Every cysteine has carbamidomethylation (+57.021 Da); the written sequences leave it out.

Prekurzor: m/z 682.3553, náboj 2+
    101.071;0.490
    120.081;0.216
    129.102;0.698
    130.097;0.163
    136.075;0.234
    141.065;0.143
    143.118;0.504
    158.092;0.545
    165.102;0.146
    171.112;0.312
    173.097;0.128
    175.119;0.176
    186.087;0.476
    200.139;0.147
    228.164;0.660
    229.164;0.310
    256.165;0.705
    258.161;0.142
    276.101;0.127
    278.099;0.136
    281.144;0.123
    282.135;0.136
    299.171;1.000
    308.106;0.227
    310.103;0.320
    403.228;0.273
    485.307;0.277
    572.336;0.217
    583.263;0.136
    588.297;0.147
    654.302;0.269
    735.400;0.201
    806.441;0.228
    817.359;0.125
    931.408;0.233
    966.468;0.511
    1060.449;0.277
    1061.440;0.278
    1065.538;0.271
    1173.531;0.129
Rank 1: GIQVCAYSPLGAK
Confidence in the match: 0.99
PTMs: only the fixed ones
Formula: C60H98N16O18S
Monoisotopic mass: 1362.6966 Da
Precursor error: -0.4 ppm
Matched intensity: 44%
Precursor neutral mass: 1362.696 Da
Annotation:
485.31 → y5
572.34 → y6
735.40 → y7
806.44 → y8
966.47 → y9
1065.54 → y10
171.11 → b2
299.17 → b3
129.10 → y1-H2O
200.14 → y2-H2O
588.30 → y11-H2O^2
143.12 → a2
101.07 → imm. Q
136.08 → imm. Y

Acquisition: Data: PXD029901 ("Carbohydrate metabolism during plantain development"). The sample derives from Musa AAB Group. Sample details: material: fruit pulp; extract: phenol extraction, ammonium acetate precipitation, tryptic digest. Cleaved with trypsin. What were the spectra measured on? Q Exactive.